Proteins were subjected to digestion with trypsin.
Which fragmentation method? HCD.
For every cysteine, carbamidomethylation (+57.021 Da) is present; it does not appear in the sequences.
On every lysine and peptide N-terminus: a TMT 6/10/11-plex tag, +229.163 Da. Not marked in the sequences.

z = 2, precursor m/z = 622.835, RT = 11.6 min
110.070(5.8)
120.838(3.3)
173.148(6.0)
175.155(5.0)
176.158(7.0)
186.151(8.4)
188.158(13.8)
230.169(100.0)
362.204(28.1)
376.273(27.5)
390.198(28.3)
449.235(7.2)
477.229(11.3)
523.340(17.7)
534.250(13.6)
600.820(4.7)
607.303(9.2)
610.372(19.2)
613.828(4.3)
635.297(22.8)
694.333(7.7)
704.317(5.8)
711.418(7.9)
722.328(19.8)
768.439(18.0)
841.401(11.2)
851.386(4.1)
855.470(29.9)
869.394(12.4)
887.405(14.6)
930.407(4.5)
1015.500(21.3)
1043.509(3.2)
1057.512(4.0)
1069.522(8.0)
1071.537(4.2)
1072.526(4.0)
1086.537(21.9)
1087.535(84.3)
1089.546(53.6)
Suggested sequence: CSGTSFK
Confidence: almost certain
Could also be: none close
PTMs: only the fixed ones
Monoisotopic mass: 1243.6637 Da
Matched intensity: 59%
Cleavages seen: 6 of 6
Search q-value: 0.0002
Precursor neutral mass: 1243.655 Da
Peak assignments: {"376.273": "y(1)", "523.340": "y(2)", "610.372": "y(3)", "711.418": "y(4)", "768.439": "y(5)", "855.470": "y(6)", "390.198": "b(1)", "477.229": "b(2)", "534.250": "b(3)", "635.297": "b(4)", "722.328": "b(5)", "869.394": "b(6)", "704.317": "b(5)-H2O", "851.386": "b(6)-H2O", "362.204": "a(1)", "449.235": "a(2)", "607.303": "a(4)", "694.333": "a(5)", "841.401": "a(6)", "613.828": "precursor-H2O²⁺", "230.169": "whole tag"}